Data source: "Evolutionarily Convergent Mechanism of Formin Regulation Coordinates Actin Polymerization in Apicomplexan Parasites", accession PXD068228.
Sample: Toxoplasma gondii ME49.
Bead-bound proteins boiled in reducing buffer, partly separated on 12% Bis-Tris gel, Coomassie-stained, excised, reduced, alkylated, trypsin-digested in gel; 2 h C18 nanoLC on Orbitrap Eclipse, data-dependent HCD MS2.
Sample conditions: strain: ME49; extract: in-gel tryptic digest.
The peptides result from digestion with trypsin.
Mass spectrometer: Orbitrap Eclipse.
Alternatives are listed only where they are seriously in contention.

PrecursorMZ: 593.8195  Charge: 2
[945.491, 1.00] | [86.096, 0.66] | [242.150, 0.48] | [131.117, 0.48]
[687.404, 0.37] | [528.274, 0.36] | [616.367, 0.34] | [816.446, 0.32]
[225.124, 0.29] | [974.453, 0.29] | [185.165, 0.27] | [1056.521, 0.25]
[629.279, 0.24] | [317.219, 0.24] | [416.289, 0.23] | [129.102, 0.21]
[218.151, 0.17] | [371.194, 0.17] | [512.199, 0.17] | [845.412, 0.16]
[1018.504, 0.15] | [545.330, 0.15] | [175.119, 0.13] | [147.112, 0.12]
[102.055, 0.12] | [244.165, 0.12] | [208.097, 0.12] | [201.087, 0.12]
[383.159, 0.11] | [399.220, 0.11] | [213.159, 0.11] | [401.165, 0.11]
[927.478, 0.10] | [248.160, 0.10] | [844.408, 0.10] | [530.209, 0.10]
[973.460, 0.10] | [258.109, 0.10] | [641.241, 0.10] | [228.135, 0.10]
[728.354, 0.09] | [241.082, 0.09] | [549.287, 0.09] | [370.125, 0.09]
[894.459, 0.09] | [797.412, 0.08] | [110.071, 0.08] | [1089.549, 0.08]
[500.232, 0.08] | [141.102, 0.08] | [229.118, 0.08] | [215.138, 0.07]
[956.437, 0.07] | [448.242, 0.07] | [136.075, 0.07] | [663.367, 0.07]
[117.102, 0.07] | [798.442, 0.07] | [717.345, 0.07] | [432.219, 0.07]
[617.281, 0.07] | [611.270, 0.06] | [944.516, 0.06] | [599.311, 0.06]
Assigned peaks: imm(L/I) at 86.096; imm(E) at 102.055; y1-H2O at 129.102; y1 at 147.112; internal-EA at 201.087; y2 at 218.151; b2-NH3 at 225.124; internal-EV at 229.118; b2 at 242.150; internal-QE at 258.109; y3 at 317.219; b3 at 371.194; internal-EEAA at 401.165; y4 at 416.289; b4 at 500.232; y10-H2O++ at 528.274; y5 at 545.330; y6 at 616.367; y7 at 687.404; y8-H2O at 798.442; y8 at 816.446; y9-H2O at 927.478; y9 at 945.491; y10-NH3 at 1056.521
Shortlist:
1. LQEEAAEVVAK	0.99
PTMs: none | Theoretical neutral mass: 1185.6241 Da | Mass error: +0.3 ppm | Matched intensity: 57% | Bond coverage: 9 of 10 | Source protein: Proteophosphoglycan ppg4, related (TGME49_224540, S8F0G0) | Organism: Toxoplasma gondii | Observed mass: 1185.624 Da | Stretches of unproven order: L1-Q2